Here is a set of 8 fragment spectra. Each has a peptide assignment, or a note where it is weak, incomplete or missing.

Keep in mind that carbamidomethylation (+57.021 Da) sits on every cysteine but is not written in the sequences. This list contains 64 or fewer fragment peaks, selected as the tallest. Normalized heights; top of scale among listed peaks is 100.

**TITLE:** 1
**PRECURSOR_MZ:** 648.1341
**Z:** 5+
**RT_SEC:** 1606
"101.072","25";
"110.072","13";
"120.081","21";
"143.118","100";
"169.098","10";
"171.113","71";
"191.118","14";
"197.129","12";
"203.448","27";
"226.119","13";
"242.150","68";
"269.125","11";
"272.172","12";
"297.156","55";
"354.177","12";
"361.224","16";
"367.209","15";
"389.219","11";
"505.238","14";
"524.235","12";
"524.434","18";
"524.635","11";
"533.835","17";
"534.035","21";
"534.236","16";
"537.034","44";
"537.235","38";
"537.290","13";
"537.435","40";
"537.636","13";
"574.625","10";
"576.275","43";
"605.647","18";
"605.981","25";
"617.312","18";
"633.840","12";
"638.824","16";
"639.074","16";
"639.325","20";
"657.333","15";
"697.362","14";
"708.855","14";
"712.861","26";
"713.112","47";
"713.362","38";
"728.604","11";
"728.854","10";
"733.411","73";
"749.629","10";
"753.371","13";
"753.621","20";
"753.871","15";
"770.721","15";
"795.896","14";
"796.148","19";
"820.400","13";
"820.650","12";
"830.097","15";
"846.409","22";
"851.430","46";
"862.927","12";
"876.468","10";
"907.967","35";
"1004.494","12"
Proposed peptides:
  GLAFPAQPQQQQQPPHHLPQQM[Oxidation]PVQHPR	very likely
Assignments: 101.072: immonium Q, 110.072: immonium H, 120.081: immonium F, 143.118: a2, 171.113: b2, 242.150: b3, 272.172: y2, 297.156: int PAQ, 354.177: int QPQ, 361.224: a4, 367.209: y6++, 389.219: b4, 537.290: y4, 605.647: y15+++, 605.981: y15+++ 13C, 617.312: y10++, 733.411: y6, 851.430: y21+++, 907.967: y15++

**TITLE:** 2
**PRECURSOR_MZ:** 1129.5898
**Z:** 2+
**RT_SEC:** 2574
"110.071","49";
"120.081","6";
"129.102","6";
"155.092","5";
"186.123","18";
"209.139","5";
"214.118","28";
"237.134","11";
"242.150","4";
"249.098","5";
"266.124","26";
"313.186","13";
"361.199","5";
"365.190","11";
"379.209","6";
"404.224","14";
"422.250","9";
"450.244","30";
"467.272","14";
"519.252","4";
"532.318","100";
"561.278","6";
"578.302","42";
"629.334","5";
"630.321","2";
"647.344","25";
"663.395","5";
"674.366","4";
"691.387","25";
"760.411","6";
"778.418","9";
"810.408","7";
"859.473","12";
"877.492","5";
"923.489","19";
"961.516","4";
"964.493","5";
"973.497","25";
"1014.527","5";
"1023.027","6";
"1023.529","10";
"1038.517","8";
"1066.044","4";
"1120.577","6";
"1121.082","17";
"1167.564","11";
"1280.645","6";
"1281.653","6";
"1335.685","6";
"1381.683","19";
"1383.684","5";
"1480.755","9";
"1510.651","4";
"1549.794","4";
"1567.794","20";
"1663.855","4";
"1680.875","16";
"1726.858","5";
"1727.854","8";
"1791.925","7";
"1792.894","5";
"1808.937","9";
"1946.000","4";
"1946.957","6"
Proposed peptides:
  NVVHQLSVTLEDLYN[Deamidated]GATRK	near certain
Assignments: 110.071: immonium H, 129.102: y1-H2O, 186.123: a2, 209.139: int VH-CO, 214.118: b2, 237.134: int VH, 242.150: int QL, 266.124: int HQ, 313.186: b3, 365.190: int VHQ, 379.209: int HQL, 422.250: a4, 450.244: b4, 532.318: y5, 561.278: b5-NH3, 578.302: b5, 629.334: y6-H2O, 630.321: y6-NH3, 647.344: y6, 663.395: a6, 674.366: b6-NH3, 691.387: b6, 760.411: b7-H2O, 778.418: b7, 810.408: y7, 859.473: b8-H2O, 877.492: b8, 923.489: y8, 961.516: b9-NH3, 964.493: y17-H2O++, 973.497: y17++, 1014.527: y18-NH3++, 1023.027: y18++, 1023.529: y18++ 13C, 1038.517: y9, 1120.577: p-H2O++, 1121.082: p-NH3++, 1167.564: y10, 1280.645: y11, 1281.653: y11 13C, 1335.685: b12, 1381.683: y12, 1480.755: y13, 1567.794: y14, 1663.855: y15-NH3, 1680.875: y15, 1726.858: b15, 1727.854: b15 13C, 1808.937: y16, 1946.000: y17

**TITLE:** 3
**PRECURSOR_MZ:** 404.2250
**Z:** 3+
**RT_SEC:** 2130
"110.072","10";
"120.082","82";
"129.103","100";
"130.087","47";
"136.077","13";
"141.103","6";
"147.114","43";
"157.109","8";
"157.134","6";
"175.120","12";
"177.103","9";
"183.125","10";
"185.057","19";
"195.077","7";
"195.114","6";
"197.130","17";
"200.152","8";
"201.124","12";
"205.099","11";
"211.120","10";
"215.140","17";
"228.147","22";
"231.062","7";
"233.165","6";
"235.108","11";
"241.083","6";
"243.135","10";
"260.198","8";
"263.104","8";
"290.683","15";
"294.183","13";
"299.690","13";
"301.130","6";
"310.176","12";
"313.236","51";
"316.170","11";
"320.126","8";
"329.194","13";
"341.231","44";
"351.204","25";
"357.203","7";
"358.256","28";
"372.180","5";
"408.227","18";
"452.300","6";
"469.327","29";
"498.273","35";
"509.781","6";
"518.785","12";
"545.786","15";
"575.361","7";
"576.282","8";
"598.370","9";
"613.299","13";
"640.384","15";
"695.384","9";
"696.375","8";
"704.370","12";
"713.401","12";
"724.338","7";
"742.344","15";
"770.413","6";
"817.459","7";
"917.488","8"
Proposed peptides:
  RALKEDFGFK	near certain
Assignments: 120.082: immonium F, 129.103: y1-H2O, 130.087: y1-NH3, 147.114: y1, 177.103: int FG-CO, 200.152: a2, 205.099: int FG, 211.120: b2-NH3, 228.147: b2, 235.108: int DF-CO, 263.104: int DF, 290.683: b5-H2O++, 294.183: y2, 299.690: b5++, 313.236: a3, 320.126: int DFG, 341.231: b3, 351.204: y3, 357.203: b6++, 452.300: b4-NH3, 469.327: b4, 498.273: y4, 598.370: b5, 613.299: y5, 695.384: b6-H2O, 696.375: b6-NH3, 713.401: b6, 724.338: y6-H2O, 742.344: y6, 917.488: b8

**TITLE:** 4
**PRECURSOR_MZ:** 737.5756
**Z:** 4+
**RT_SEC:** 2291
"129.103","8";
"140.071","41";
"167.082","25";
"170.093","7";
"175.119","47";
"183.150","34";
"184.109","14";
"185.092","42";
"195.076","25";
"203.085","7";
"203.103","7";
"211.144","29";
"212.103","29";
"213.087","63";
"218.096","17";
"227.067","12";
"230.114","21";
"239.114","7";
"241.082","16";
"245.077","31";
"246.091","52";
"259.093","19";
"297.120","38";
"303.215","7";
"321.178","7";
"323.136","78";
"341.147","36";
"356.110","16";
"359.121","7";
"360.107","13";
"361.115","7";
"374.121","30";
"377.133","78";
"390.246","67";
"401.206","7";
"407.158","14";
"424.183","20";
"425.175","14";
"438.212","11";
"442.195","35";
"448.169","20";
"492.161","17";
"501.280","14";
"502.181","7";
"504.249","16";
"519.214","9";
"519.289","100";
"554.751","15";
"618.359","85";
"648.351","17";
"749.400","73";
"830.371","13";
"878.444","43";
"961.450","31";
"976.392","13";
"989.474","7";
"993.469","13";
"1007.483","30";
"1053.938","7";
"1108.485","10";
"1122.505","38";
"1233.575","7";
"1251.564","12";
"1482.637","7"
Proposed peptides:
  ETQTPLATHQSEEDEEDEEMVESKVG	toss-up
Assignments: 203.103: a2, 501.280: y5-H2O, 504.249: y9++, 519.289: y5, 618.359: y6, 749.400: y7, 878.444: y8, 989.474: y9-H2O, 1007.483: y9, 1251.564: y11

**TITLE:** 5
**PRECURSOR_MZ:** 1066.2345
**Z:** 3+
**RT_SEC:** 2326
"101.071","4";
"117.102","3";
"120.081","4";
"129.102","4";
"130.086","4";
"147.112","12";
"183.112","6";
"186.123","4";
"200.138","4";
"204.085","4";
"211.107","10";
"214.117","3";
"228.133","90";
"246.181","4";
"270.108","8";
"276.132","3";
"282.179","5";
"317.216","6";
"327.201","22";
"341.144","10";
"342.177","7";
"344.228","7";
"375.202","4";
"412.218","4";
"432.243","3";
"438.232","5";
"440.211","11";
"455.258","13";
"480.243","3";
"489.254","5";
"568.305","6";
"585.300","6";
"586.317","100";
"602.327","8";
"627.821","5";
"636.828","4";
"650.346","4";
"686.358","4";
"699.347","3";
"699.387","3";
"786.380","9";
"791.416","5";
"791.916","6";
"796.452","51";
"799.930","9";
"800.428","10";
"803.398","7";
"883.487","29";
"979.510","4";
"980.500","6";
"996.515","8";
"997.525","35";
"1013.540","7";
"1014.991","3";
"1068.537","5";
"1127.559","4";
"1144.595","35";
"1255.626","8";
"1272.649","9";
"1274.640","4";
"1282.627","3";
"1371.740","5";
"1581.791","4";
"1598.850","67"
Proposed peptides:
  [Acetyl]-PTHFTVYTKGAGKAPLNVQFNSPLPGDAVK	very likely
Assignments: 101.071: immonium Q, 120.081: immonium F, 129.102: y1-H2O, 130.086: y1-NH3, 147.112: y1, 186.123: int KG, 200.138: int KA, 214.117: int NV, 228.133: int LN, 246.181: y2, 270.108: int PGD, 276.132: int QF, 282.179: int APL, 317.216: y3, 327.201: int LNV, 341.144: int PGDA, 342.177: int NVQ, 375.202: int VQF, 412.218: int NSPL, 432.243: y4, 440.211: int PGDAV, 455.258: int LNVQ, 480.243: int PLPGD, 568.305: y6-H2O, 586.317: y6, 627.821: y12-H2O++, 636.828: y12++, 686.358: y13++, 796.452: y8, 883.487: y9, 979.510: y10-H2O, 980.500: y10-NH3, 997.525: y10, 1127.559: y11-NH3, 1144.595: y11, 1255.626: y12-NH3, 1272.649: y12, 1371.740: y13, 1581.791: b15-NH3

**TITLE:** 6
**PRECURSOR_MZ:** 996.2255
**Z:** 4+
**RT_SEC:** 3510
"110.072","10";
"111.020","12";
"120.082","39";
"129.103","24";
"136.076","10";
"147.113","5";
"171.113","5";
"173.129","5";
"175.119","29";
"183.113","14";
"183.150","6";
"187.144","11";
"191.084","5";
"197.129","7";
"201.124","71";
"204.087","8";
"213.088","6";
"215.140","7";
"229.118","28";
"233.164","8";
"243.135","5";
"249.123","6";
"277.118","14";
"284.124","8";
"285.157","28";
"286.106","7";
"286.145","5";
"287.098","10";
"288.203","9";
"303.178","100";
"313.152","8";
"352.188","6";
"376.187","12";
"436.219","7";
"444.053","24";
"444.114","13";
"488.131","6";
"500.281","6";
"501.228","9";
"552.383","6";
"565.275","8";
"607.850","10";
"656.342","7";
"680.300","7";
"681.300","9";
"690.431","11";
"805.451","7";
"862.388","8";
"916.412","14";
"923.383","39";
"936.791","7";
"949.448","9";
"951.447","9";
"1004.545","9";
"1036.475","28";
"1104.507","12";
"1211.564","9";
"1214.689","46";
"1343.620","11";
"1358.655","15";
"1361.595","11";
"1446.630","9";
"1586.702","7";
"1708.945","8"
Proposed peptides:
  DLGGGTFDVSLLTIDNGVFEVVATNGDTHLGGEDFDQR at M+1	toss-up
  DLGGGTFDVSLLTIDN[Deamidated]GVFEVVATNGDTHLGGEDFDQR	long shot
  DLGGGTFDVSLLTIDNGVFEVVATN[Deamidated]GDTHLGGEDFDQR	long shot
Assignments, assuming the first: 110.072: immonium H, 120.082: immonium F, 171.113: int LG, 175.119: y1, 187.144: int LT-CO, 197.129: int LT-H2O, 201.124: a2, 215.140: int LT, 229.118: b2, 249.123: int TF, 277.118: int FE, 285.157: int LGGG, 286.145: b3, 287.098: int DNG, 303.178: y2, 376.187: int VFE, 501.228: b6, 565.275: y4, 680.300: y5, 681.300: y5 13C, 862.388: b9, 916.412: y17++, 923.383: y8, 1036.475: y9, 1446.630: y13

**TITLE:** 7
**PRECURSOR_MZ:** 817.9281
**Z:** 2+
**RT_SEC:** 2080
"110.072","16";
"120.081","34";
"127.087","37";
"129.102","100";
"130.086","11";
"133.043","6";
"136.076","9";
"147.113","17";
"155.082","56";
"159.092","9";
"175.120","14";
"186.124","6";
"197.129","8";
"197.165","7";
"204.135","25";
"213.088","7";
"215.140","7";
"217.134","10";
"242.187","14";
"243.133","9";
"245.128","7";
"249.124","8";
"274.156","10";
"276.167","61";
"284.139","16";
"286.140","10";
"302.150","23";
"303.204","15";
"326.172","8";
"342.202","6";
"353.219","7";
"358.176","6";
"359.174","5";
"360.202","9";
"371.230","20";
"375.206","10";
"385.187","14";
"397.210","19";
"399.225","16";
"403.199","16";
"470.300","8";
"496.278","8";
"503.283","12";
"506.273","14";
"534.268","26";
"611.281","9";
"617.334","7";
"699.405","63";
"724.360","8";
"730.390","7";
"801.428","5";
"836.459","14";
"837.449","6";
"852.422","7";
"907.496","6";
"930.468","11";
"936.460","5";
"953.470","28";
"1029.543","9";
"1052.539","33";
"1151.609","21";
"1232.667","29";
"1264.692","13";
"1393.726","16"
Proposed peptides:
  GPFTPDLAHPVAEVGK	near certain
Assignments: 110.072: immonium H, 120.081: immonium F, 127.087: a2, 129.102: y1-H2O, 130.086: y1-NH3, 147.113: y1, 155.082: b2, 186.124: y2-H2O, 204.135: y2, 274.156: a3, 284.139: b3-H2O, 286.140: int EVG, 302.150: b3, 303.204: y3, 326.172: int PDL, 375.206: a4, 385.187: b4-H2O, 397.210: int PDLA, 399.225: int VAEV, 403.199: b4, 496.278: int PVAEV, 503.283: y5, 534.268: int PDLAH, 699.405: y7, 836.459: y8, 907.496: y9, 936.460: b9, 1232.667: y12
Probably co-isolated: IKELVVTQLGYDTR, charge 2, m/z 817.96; its peaks: 175.120: y1, 242.187: b2, 276.167: y2, 371.230: b3, 611.281: y5, 724.360: y6, 852.422: y7, 953.470: y8, 1052.539: y9, 1151.609: y10, 1264.692: y11, 1393.726: y12

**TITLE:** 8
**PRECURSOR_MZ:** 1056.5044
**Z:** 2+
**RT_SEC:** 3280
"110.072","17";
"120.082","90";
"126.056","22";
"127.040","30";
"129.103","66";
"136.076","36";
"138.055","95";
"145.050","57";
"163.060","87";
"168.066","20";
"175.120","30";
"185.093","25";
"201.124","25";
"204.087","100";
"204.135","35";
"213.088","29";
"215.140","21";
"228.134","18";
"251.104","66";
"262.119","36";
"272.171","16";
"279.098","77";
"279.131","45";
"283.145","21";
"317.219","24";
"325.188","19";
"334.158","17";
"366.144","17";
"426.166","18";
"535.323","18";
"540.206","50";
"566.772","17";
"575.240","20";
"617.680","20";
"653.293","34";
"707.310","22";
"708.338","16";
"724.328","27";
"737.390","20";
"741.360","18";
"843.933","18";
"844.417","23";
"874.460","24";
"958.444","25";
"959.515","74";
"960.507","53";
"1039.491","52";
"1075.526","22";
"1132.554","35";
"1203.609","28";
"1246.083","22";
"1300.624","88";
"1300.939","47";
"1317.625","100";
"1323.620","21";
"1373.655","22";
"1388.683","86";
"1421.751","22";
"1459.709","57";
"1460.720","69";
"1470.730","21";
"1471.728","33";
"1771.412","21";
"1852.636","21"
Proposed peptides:
  DYFNLAANAGNSHAMAFLGK	near certain
Assignments: 110.072: immonium H, 120.082: immonium F, 129.103: y1-H2O, 136.076: immonium Y, 204.135: y2, 228.134: int NL, 251.104: a2, 262.119: int FN, 279.098: b2, 317.219: y3, 426.166: b3, 535.323: y5, 540.206: b4, 566.772: y11++, 653.293: b5, 707.310: b6-NH3, 724.328: b6, 737.390: y7, 843.933: y17++, 874.460: y8, 1075.526: y10, 1132.554: y11, 1203.609: y12, 1300.624: y13-NH3, 1317.625: y13, 1388.683: y14, 1459.709: y15, 1460.720: y15 13C

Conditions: The material is from Homo sapiens. Peptide fragmentation: HCD.